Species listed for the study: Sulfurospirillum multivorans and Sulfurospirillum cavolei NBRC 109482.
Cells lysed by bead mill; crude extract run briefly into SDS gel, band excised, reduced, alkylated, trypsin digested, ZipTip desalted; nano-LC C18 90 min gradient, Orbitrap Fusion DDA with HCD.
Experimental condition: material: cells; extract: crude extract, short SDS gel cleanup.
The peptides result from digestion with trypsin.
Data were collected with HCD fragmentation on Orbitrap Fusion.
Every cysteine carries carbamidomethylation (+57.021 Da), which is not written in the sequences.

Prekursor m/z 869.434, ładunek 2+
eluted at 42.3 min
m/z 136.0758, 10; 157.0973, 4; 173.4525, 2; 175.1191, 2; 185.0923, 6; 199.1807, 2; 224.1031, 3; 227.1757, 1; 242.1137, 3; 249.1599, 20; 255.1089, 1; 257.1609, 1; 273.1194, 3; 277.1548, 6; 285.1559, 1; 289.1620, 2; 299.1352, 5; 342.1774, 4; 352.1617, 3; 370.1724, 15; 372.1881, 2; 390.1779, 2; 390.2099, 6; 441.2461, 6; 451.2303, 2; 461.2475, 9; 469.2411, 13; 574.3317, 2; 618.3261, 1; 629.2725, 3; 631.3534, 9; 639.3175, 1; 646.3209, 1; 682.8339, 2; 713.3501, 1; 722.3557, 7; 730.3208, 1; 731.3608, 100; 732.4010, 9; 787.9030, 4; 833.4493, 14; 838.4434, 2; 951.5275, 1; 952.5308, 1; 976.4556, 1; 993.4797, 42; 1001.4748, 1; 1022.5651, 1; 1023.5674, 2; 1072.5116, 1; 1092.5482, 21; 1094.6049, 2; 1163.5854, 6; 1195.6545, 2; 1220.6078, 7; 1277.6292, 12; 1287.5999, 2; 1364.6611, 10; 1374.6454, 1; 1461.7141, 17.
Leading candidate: YLPSGGAVCTTGLATNR (secure, 99%)
Elemental formula: C73H120N22O25S
Monoisotopic mass: 1736.8516 Da
Share of listed intensity explained: 86%
Bond coverage: 16 of 16
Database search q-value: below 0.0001
Observed mass: 1736.853 Da
Residues whose order the peaks leave open: none
Peak assignments: y1 175.12, y2 289.16, y3 390.21, y5 574.33, y6 631.35, y7 732.40, y8 833.45, y9 993.48, y10 1092.55, y11 1163.59, y12 1220.61, y13++ 639.32, y14 1364.66, y14++ 682.83, y15 1461.71, y15++ 731.36, y16++ 787.90, b2 277.15, b7 646.32, b13 1277.63, y9-NH3 976.46, y15-H2O++ 722.36, a2 249.16, a7 618.33, internal PS-CO 157.10, internal PS 185.09, internal PSG-H2O 224.10, internal PSG 242.11, internal SGGA 273.12, internal GGAV 285.16, internal PSGG 299.14, internal PSGGA 370.17, internal PSGGAV 469.24, immonium Y 136.08